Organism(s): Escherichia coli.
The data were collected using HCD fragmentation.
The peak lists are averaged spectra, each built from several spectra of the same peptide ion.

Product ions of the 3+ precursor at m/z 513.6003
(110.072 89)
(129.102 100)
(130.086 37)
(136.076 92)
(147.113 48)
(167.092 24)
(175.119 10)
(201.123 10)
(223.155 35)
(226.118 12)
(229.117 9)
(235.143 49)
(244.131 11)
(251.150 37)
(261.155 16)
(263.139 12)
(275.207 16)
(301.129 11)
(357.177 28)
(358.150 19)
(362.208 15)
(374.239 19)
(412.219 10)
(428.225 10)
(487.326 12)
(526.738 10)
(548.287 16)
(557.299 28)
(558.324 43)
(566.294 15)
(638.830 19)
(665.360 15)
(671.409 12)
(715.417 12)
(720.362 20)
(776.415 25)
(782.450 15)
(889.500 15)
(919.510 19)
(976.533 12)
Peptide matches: {"VYYH(cam)HTGHIGGIK": "toss-up", "VYYHH(cam)TGHIGGIK": "toss-up"}
Same sequence; the site is what is uncertain.
Matched peaks, taking the likeliest candidate:
110.072 → H immonium
129.102 → y(1)-H2O
130.086 → y(1)-NH3
136.076 → Y immonium
147.113 → y(1)
223.155 → internal HI-CO
235.143 → a(2)
251.150 → internal HI
263.139 → b(2)
358.150 → internal YH(cam)
374.239 → y(4)
487.326 → y(5)
526.738 → b(8)++
557.299 → y(10)++
638.830 → y(11)++
720.362 → y(12)++
782.450 → y(8)
919.510 → y(9)